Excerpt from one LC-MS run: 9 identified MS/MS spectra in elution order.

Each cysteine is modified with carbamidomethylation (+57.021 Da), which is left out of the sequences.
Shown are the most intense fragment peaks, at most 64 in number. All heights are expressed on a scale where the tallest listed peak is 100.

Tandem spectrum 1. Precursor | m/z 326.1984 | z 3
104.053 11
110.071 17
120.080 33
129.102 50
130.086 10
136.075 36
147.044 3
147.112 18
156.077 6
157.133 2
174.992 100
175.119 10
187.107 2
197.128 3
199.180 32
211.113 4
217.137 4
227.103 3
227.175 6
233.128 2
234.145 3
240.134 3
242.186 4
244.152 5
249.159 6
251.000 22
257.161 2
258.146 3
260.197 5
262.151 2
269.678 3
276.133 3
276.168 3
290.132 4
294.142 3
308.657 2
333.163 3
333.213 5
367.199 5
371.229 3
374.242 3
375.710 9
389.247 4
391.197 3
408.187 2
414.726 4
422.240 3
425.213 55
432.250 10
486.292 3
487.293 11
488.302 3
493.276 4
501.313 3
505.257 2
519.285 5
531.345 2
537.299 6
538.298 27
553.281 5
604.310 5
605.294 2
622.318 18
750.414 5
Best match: LLKEAFQK
Estimated confidence: firm
PTMs: none; Calculated mass: 975.5753 Da; Matched intensity: 35%; Protein match: Aldose reductase-related protein 2 (AKR1B8, O08782)
Matched peaks:
104.053 11 ?
110.071 17 ?
120.080 33 F immonium
129.102 50 y1-H2O
130.086 10 y1-NH3
136.075 36 ?
147.044 3 ?
147.112 18 y1
156.077 6 ?
157.133 2 ?
174.992 100 ?
175.119 10 ?
187.107 2 ?
197.128 3 ?
199.180 32 a2
211.113 4 ?
217.137 4 ?
227.103 3 ?
227.175 6 b2
233.128 2 ?
234.145 3 b4-NH3^2
240.134 3 ?
242.186 4 ?
244.152 5 ?
249.159 6 ?
251.000 22 ?
257.161 2 y2-H2O
258.146 3 y2-NH3
260.197 5 ?
262.151 2 ?
269.678 3 ?
276.133 3 ?
276.168 3 ?
290.132 4 ?
294.142 3 ?
308.657 2 ?
333.163 3 ?
333.213 5 ?
367.199 5 y6-NH3^2
371.229 3 LKE internal
374.242 3 ?
375.710 9 y6^2
389.247 4 ?
391.197 3 ?
408.187 2 ?
414.726 4 ?
422.240 3 y3
425.213 55 ?
432.250 10 y7^2
486.292 3 ?
487.293 11 ?
488.302 3 ?
493.276 4 y4
501.313 3 ?
505.257 2 ?
519.285 5 ?
531.345 2 ?
537.299 6 ?
538.298 27 ?
553.281 5 ?
604.310 5 y5-H2O
605.294 2 y5-NH3
622.318 18 y5
750.414 5 y6

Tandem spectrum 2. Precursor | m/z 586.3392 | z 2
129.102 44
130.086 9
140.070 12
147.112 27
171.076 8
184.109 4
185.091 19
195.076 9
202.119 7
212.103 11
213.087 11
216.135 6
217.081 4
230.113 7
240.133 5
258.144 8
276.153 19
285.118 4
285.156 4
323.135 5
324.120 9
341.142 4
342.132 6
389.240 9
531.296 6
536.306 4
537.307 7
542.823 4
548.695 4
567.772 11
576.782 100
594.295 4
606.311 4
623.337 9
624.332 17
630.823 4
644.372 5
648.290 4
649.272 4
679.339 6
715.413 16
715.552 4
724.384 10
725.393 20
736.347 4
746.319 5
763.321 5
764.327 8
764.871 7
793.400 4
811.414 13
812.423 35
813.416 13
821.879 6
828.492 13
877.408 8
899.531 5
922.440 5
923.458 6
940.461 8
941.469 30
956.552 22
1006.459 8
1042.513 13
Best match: SKGAIAIADAVR
Estimated confidence: good
PTMs: none; Calculated mass: 1170.6721 Da; Matched intensity: 11%
Matched peaks:
129.102 44 ?
130.086 9 ?
140.070 12 ?
147.112 27 ?
171.076 8 ?
184.109 4 ?
185.091 19 ?
195.076 9 ?
202.119 7 ?
212.103 11 ?
213.087 11 ?
216.135 6 b2
217.081 4 ?
230.113 7 ?
240.133 5 ?
258.144 8 ?
276.153 19 ?
285.118 4 ?
285.156 4 ?
323.135 5 ?
324.120 9 ?
341.142 4 ?
342.132 6 ?
389.240 9 ?
531.296 6 y5
536.306 4 ?
537.307 7 ?
542.823 4 y11^2
548.695 4 ?
567.772 11 ?
576.782 100 ?
594.295 4 ?
606.311 4 ?
623.337 9 ?
624.332 17 ?
630.823 4 ?
644.372 5 y6
648.290 4 ?
649.272 4 ?
679.339 6 ?
715.413 16 y7
715.552 4 ?
724.384 10 ?
725.393 20 ?
736.347 4 ?
746.319 5 ?
763.321 5 ?
764.327 8 ?
764.871 7 ?
793.400 4 ?
811.414 13 ?
812.423 35 ?
813.416 13 ?
821.879 6 ?
828.492 13 y8
877.408 8 ?
899.531 5 y9
922.440 5 ?
923.458 6 ?
940.461 8 ?
941.469 30 ?
956.552 22 y10
1006.459 8 ?
1042.513 13 ?
Probably co-isolated: QTESTSFLEK (2+, m/z 585.29): 147.112 is y1 | 230.113 is b2 | 276.153 is y2 | 389.240 is y3 | 536.306 is y4 | 623.337 is y5 | 724.384 is y6 | 940.461 is y8

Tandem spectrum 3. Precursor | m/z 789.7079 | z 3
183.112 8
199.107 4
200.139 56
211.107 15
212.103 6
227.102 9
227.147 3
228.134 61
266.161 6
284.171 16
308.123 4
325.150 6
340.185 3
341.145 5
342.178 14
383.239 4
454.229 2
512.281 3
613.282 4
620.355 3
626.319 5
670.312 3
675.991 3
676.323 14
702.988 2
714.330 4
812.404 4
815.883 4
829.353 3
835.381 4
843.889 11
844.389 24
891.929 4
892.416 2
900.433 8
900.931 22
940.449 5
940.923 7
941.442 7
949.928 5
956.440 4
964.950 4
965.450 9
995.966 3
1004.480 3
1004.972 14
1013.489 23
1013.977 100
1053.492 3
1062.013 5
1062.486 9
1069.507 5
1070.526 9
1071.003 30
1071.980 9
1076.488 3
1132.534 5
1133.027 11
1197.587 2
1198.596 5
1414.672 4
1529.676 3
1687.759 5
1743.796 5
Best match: NLNPELGTDTDKEQWNEVHK
Estimated confidence: firm
PTMs: none; Calculated mass: 2366.1139 Da; Matched intensity: 49%
Matched peaks:
183.112 8 ?
199.107 4 PE-CO internal
200.139 56 a2
211.107 15 b2-NH3
212.103 6 NP internal
227.102 9 PE internal
227.147 3 ?
228.134 61 b2
266.161 6 y2-H2O
284.171 16 y2
308.123 4 ?
325.150 6 b3-NH3
340.185 3 PEL internal
341.145 5 NPE internal
342.178 14 b3
383.239 4 y3
454.229 2 LNPE internal
512.281 3 y4
613.282 4 PELGTD internal
620.355 3 ?
626.319 5 y5
670.312 3 ?
675.991 3 y17^3
676.323 14 ?
702.988 2 ?
714.330 4 b13^2
812.404 4 y6
815.883 4 ?
829.353 3 ?
835.381 4 y14-NH3^2
843.889 11 y14^2
844.389 24 ?
891.929 4 y15-NH3^2
892.416 2 ?
900.433 8 y15^2
900.931 22 ?
940.449 5 y7
940.923 7 ?
941.442 7 ?
949.928 5 ?
956.440 4 y16-NH3^2
964.950 4 y16^2
965.450 9 ?
995.966 3 ?
1004.480 3 y17-H2O^2
1004.972 14 y17-NH3^2
1013.489 23 y17^2
1013.977 100 ?
1053.492 3 ?
1062.013 5 ?
1062.486 9 ?
1069.507 5 y8
1070.526 9 ?
1071.003 30 ?
1071.980 9 ?
1076.488 3 ?
1132.534 5 ?
1133.027 11 ?
1197.587 2 y9
1198.596 5 ?
1414.672 4 ?
1529.676 3 ?
1687.759 5 ?
1743.796 5 ?

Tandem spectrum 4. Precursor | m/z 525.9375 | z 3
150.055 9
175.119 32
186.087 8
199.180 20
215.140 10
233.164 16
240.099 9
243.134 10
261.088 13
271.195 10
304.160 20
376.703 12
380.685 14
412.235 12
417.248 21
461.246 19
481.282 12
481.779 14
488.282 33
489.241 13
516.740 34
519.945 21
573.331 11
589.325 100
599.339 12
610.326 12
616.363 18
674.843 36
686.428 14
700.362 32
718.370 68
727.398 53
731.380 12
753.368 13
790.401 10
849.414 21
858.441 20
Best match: KVIEEQMETALER
Estimated confidence: firm
PTMs: none; Calculated mass: 1574.7974 Da; Matched intensity: 58%; Protein match: Leucine-rich PPR motif-containing protein, mitochondrial (Lrpprc, G3GV47)
Matched peaks:
150.055 9 ?
175.119 32 y1
186.087 8 ?
199.180 20 ?
215.140 10 IE-CO internal
233.164 16 ?
240.099 9 ?
243.134 10 IE internal
261.088 13 ME internal
271.195 10 ?
304.160 20 y2
376.703 12 ?
380.685 14 ?
412.235 12 ?
417.248 21 y3
461.246 19 ?
481.282 12 ?
481.779 14 ?
488.282 33 y4
489.241 13 y8^2
516.740 34 ?
519.945 21 ?
573.331 11 ?
589.325 100 y5
599.339 12 b5
610.326 12 ?
616.363 18 ?
674.843 36 ?
686.428 14 ?
700.362 32 y6-H2O
718.370 68 y6
727.398 53 b6
731.380 12 ?
753.368 13 ?
790.401 10 ?
849.414 21 y7
858.441 20 b7

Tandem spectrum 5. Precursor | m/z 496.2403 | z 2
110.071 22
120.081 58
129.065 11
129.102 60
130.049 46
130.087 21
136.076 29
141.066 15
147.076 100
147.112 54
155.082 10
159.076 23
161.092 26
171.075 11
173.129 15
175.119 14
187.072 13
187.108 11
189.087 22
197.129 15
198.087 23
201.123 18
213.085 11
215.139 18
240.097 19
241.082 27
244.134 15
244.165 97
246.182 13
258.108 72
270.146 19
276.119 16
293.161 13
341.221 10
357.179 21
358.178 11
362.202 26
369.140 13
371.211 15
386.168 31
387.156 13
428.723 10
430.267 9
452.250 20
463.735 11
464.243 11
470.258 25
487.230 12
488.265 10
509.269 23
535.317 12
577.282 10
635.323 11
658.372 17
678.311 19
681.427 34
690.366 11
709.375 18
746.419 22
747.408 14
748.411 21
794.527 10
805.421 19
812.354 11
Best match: ADM(ox)DISVPK
Estimated confidence: firm
PTMs: oxidation on M3; Calculated mass: 990.4692 Da; Matched intensity: 23%
Matched peaks:
110.071 22 ?
120.081 58 ?
129.065 11 ?
129.102 60 y1-H2O
130.049 46 ?
130.087 21 y1-NH3
136.076 29 ?
141.066 15 ?
147.076 100 ?
147.112 54 y1
155.082 10 ?
159.076 23 a2
161.092 26 ?
171.075 11 ?
173.129 15 ?
175.119 14 ?
187.072 13 b2
187.108 11 ?
189.087 22 ?
197.129 15 ?
198.087 23 ?
201.123 18 ?
213.085 11 ?
215.139 18 ?
240.097 19 ?
241.082 27 ?
244.134 15 ?
244.165 97 y2
246.182 13 ?
258.108 72 ?
270.146 19 ?
276.119 16 ?
293.161 13 ?
341.221 10 ?
357.179 21 ?
358.178 11 ?
362.202 26 ?
369.140 13 ?
371.211 15 ?
386.168 31 ?
387.156 13 ?
428.723 10 ?
430.267 9 y4
452.250 20 ?
463.735 11 ?
464.243 11 precursor-CH4SO^2
470.258 25 ?
487.230 12 precursor-H2O^2
488.265 10 ?
509.269 23 ?
535.317 12 ?
577.282 10 ?
635.323 11 ?
658.372 17 y6
678.311 19 ?
681.427 34 ?
690.366 11 ?
709.375 18 ?
746.419 22 ?
747.408 14 ?
748.411 21 ?
794.527 10 ?
805.421 19 y7
812.354 11 ?

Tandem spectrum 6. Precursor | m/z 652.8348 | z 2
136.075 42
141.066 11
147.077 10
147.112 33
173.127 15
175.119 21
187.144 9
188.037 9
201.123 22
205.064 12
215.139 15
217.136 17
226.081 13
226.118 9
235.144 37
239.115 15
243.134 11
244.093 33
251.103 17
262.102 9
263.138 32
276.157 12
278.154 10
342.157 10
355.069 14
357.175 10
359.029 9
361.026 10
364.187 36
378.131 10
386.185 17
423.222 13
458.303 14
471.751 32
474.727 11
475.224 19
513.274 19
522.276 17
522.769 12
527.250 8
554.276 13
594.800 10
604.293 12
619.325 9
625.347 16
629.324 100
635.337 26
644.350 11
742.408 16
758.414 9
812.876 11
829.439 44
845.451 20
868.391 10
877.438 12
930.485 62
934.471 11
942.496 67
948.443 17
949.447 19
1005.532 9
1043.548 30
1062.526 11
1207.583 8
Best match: SSSLTSIPEEVR
Estimated confidence: firm
PTMs: none; Calculated mass: 1303.6620 Da; Matched intensity: 25%
Matched peaks:
136.075 42 ?
141.066 11 ?
147.077 10 a2
147.112 33 ?
173.127 15 ?
175.119 21 y1
187.144 9 ?
188.037 9 ?
201.123 22 ?
205.064 12 ?
215.139 15 ?
217.136 17 ?
226.081 13 ?
226.118 9 ?
235.144 37 ?
239.115 15 ?
243.134 11 ?
244.093 33 b3-H2O
251.103 17 ?
262.102 9 b3
263.138 32 ?
276.157 12 ?
278.154 10 ?
342.157 10 ?
355.069 14 ?
357.175 10 b4-H2O
359.029 9 ?
361.026 10 ?
364.187 36 ?
378.131 10 ?
386.185 17 ?
423.222 13 ?
458.303 14 ?
471.751 32 ?
474.727 11 ?
475.224 19 ?
513.274 19 ?
522.276 17 ?
522.769 12 ?
527.250 8 ?
554.276 13 ?
594.800 10 ?
604.293 12 ?
619.325 9 ?
625.347 16 ?
629.324 100 y5
635.337 26 ?
644.350 11 ?
742.408 16 y6
758.414 9 ?
812.876 11 ?
829.439 44 y7
845.451 20 ?
868.391 10 ?
877.438 12 ?
930.485 62 y8
934.471 11 ?
942.496 67 ?
948.443 17 ?
949.447 19 ?
1005.532 9 ?
1043.548 30 ?
1062.526 11 ?
1207.583 8 ?
Probably co-isolated: VYTPSNADIGLR (2+, m/z 653.34): 263.138 is b2 | 364.187 is b3 | 758.414 is y7 | 845.451 is y8 | 942.496 is y9 | 1043.548 is y10

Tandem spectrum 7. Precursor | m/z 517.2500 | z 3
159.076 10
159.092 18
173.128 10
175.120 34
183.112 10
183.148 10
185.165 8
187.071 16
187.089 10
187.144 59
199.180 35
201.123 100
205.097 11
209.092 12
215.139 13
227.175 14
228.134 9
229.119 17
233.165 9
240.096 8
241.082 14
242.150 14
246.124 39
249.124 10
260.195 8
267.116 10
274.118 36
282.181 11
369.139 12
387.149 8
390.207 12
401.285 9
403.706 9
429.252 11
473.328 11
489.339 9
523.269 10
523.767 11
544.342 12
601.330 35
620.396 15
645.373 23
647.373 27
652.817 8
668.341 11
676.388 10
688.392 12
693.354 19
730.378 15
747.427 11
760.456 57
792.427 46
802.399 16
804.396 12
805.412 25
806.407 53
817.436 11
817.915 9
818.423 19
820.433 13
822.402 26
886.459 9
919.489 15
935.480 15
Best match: DLEEQIETEMGKK
Estimated confidence: good
PTMs: none; Calculated mass: 1548.7341 Da; Matched intensity: 19%
Matched peaks:
159.076 10 ?
159.092 18 ?
173.128 10 ?
175.120 34 ?
183.112 10 ?
183.148 10 ?
185.165 8 ?
187.071 16 ?
187.089 10 ?
187.144 59 ?
199.180 35 ?
201.123 100 a2
205.097 11 ?
209.092 12 ?
215.139 13 ?
227.175 14 ?
228.134 9 ?
229.119 17 b2
233.165 9 ?
240.096 8 ?
241.082 14 ?
242.150 14 ?
246.124 39 ?
249.124 10 ?
260.195 8 ?
267.116 10 ?
274.118 36 ?
282.181 11 ?
369.139 12 ?
387.149 8 ?
390.207 12 ?
401.285 9 ?
403.706 9 ?
429.252 11 ?
473.328 11 ?
489.339 9 ?
523.269 10 y9-H2O^2
523.767 11 y9-NH3^2
544.342 12 ?
601.330 35 ?
620.396 15 ?
645.373 23 ?
647.373 27 ?
652.817 8 y11-NH3^2
668.341 11 ?
676.388 10 ?
688.392 12 ?
693.354 19 y6
730.378 15 ?
747.427 11 ?
760.456 57 ?
792.427 46 ?
802.399 16 ?
804.396 12 y7-H2O
805.412 25 ?
806.407 53 ?
817.436 11 ?
817.915 9 ?
818.423 19 ?
820.433 13 ?
822.402 26 y7
886.459 9 ?
919.489 15 ?
935.480 15 y8

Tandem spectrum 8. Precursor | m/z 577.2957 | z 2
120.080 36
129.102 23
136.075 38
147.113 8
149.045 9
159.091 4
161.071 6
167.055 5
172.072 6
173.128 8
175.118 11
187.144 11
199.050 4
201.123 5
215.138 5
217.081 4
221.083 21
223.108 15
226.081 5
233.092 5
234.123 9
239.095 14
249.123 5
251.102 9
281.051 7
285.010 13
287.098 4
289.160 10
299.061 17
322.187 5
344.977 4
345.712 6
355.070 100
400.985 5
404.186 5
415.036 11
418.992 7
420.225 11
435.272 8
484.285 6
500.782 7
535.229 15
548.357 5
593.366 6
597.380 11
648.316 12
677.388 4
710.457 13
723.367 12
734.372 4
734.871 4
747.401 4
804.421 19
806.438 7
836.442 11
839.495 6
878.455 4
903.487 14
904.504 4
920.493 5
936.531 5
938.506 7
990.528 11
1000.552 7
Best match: YSVGDLVWSK
Estimated confidence: firm
PTMs: none; Calculated mass: 1152.5815 Da; Matched intensity: 24%
Matched peaks:
120.080 36 ?
129.102 23 y1-H2O
136.075 38 Y immonium
147.113 8 y1
149.045 9 ?
159.091 4 W immonium
161.071 6 ?
167.055 5 ?
172.072 6 ?
173.128 8 ?
175.118 11 ?
187.144 11 ?
199.050 4 ?
201.123 5 ?
215.138 5 ?
217.081 4 ?
221.083 21 ?
223.108 15 a2
226.081 5 ?
233.092 5 b2-H2O
234.123 9 ?
239.095 14 ?
249.123 5 ?
251.102 9 b2
281.051 7 ?
285.010 13 ?
287.098 4 ?
289.160 10 ?
299.061 17 ?
322.187 5 ?
344.977 4 ?
345.712 6 ?
355.070 100 ?
400.985 5 ?
404.186 5 ?
415.036 11 ?
418.992 7 ?
420.225 11 y3
435.272 8 ?
484.285 6 ?
500.782 7 ?
535.229 15 ?
548.357 5 ?
593.366 6 ?
597.380 11 ?
648.316 12 ?
677.388 4 ?
710.457 13 ?
723.367 12 ?
734.372 4 b7
734.871 4 ?
747.401 4 y6
804.421 19 y7
806.438 7 ?
836.442 11 ?
839.495 6 ?
878.455 4 ?
903.487 14 y8
904.504 4 ?
920.493 5 ?
936.531 5 ?
938.506 7 ?
990.528 11 y9
1000.552 7 ?
Probably co-isolated: IRVDILENQLMDNR (3+, m/z 576.97): 175.118 is y1 | 289.160 is y2 | 404.186 is y3 | 484.285 is b4 | 535.229 is y4 | 648.316 is y5 | 710.457 is b6 | 839.495 is b7

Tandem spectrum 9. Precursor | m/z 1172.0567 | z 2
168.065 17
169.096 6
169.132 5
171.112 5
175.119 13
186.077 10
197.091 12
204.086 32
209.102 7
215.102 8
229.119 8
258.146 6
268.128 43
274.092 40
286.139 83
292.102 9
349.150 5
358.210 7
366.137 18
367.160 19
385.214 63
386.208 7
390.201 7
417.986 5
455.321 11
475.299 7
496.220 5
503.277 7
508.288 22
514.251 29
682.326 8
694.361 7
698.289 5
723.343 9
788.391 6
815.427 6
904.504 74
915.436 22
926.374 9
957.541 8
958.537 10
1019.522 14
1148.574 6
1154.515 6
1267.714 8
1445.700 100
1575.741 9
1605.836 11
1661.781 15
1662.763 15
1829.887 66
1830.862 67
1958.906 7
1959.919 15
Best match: (ac)-ATAVEPASEPEAEDPLWSFVR
Estimated confidence: firm
PTMs: acetylation on the N-terminus; Calculated mass: 2342.1067 Da; Matched intensity: 61%; Protein match: Protein N-lysine methyltransferase METTL21D (Vcpkmt, A0A8C2N0G5)
Matched peaks:
168.065 17 ?
169.096 6 PA internal
169.132 5 ?
171.112 5 AV internal
175.119 13 y1
186.077 10 ?
197.091 12 b2-H2O
204.086 32 ?
209.102 7 ?
215.102 8 b2
229.119 8 VE internal
258.146 6 a3
268.128 43 b3-H2O
274.092 40 ?
286.139 83 b3
292.102 9 ?
349.150 5 ?
358.210 7 ?
366.137 18 ?
367.160 19 ?
385.214 63 b4
386.208 7 ?
390.201 7 ?
417.986 5 ?
455.321 11 ?
475.299 7 ?
496.220 5 ?
503.277 7 ?
508.288 22 y4
514.251 29 b5
682.326 8 ?
694.361 7 y5
698.289 5 ?
723.343 9 ?
788.391 6 ?
815.427 6 ?
904.504 74 y7
915.436 22 y16^2
926.374 9 ?
957.541 8 ?
958.537 10 ?
1019.522 14 y8
1148.574 6 y9
1154.515 6 ?
1267.714 8 ?
1445.700 100 y12
1575.741 9 ?
1605.836 11 ?
1661.781 15 y14
1662.763 15 ?
1829.887 66 y16
1830.862 67 ?
1958.906 7 y17
1959.919 15 y17+i

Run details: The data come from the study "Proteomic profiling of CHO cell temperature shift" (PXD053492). Sampled organism(s): Cricetulus griseus. Experimental condition: strain: CHO-K1 (monoclonal antibody producing); material: cells; medium: SFM-II; treatment: temperature shift to 31 °C. Enzyme: trypsin. The measurements used Orbitrap Eclipse as the mass spectrometer and HCD for fragmentation.